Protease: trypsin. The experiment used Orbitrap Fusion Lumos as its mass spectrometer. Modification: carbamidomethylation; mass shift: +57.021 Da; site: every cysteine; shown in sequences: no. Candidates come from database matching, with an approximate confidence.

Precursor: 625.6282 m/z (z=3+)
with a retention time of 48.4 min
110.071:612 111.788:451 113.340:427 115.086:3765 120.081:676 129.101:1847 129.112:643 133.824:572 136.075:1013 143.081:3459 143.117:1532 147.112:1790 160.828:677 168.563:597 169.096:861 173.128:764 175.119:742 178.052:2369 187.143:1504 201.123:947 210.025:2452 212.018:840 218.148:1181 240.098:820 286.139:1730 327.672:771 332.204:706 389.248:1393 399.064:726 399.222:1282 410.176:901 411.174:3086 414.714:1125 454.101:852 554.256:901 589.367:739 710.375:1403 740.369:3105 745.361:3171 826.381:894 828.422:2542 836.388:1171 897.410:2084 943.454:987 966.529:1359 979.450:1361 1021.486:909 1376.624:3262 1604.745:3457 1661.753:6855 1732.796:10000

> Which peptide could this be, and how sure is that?
1. AAAGDLGGDHLAFSCDVAK - very strong

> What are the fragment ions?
{"147.112": "y1", "218.148": "y2", "826.381": "y7", "897.410": "y8", "1376.624": "y13", "745.361": "y14(2+)", "1604.745": "y15", "1661.753": "y16", "1732.796": "y17", "143.081": "b2", "129.101": "y1-H2O", "201.123": "y2-NH3", "115.086": "a2", "286.139": "internal GDL", "110.071": "immonium H", "120.081": "immonium F"}

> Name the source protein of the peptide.
3-oxoacyl-[acyl-carrier-protein] reductase (CBR4, Q8N4T8), residues 41 to 59.

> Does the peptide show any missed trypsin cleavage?
Missed cleavages: none.